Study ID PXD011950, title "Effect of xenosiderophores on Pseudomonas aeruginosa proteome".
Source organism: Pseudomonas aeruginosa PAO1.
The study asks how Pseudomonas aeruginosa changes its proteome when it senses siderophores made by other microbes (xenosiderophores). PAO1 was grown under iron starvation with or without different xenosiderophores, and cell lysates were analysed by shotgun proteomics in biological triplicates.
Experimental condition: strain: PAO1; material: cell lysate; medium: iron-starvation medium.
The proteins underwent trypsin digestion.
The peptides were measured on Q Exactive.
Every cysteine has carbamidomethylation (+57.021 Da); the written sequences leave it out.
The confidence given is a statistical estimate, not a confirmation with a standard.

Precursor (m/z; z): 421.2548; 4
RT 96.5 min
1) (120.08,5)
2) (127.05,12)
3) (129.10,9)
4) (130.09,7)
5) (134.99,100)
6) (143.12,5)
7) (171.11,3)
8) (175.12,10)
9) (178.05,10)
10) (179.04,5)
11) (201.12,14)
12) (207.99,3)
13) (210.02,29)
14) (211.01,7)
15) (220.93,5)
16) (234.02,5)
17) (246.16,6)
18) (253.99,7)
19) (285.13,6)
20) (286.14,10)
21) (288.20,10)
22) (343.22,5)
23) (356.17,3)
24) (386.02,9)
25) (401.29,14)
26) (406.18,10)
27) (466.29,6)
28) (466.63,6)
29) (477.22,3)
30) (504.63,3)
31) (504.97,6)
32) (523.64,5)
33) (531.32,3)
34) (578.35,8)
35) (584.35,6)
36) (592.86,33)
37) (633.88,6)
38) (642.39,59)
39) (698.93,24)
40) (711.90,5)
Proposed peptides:
  IGDLVTIRETRPLAK, 90%
Monoisotopic mass: 1680.9887 Da
Error: +0.9 ppm
Explained intensity: 42%
Protein: Small ribosomal subunit protein uS17 (rpsQ, Q9HWE4)
Protein's organism: Pseudomonas aeruginosa
Neutral mass: 1680.990 Da
Order not shown by the fragments: T6-E9, T10-K15
Assigned peaks:
129.10 y(1)-H2O
130.09 y(1)-NH3
143.12 a(2)
171.11 b(2)
201.12 y(2)-NH3
286.14 b(3)
343.22 y(6)++
466.29 y(12)+++
466.63 y(12)+++ isotope
504.63 y(13)+++
523.64 y(14)+++
584.35 y(10)-NH3++
592.86 y(10)++
633.88 y(11)-NH3++
642.39 y(11)++
698.93 y(12)++